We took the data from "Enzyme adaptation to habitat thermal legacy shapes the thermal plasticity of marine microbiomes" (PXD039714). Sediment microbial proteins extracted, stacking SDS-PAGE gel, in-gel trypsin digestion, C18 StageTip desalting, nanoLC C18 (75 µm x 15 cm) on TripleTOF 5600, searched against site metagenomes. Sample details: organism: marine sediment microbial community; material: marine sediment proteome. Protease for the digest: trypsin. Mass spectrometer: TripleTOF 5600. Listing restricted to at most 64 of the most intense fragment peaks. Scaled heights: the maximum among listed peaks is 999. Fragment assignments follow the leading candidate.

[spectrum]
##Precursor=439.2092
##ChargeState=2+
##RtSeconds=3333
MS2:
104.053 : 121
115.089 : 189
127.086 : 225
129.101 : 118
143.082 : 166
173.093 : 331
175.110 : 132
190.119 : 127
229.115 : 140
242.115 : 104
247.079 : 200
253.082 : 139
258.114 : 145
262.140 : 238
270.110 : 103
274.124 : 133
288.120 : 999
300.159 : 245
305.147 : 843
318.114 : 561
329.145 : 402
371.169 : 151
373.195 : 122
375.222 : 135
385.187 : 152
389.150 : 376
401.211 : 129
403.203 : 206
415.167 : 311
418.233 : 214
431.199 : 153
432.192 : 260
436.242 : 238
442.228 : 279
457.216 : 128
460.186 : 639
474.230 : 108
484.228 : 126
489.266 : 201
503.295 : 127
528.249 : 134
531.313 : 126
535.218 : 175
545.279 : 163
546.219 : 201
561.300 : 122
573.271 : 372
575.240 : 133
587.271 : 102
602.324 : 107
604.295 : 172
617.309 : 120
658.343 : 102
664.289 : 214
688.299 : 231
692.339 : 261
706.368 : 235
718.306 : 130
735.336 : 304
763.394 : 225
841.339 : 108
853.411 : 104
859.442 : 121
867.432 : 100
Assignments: y2+ = 262.140, y3+ = 418.233, y6+ = 735.336, b2+ = 143.082, b4+ = 329.145, b5+ = 460.186, y1-H2O+ = 129.101, y3-NH3+ = 401.211, y6-NH3+ = 718.306, a5+ = 432.192, imm M = 104.053
Candidate peptides: {"AAADMRDK": "uncertain, 60%"}
Neutral mass: 876.404 Da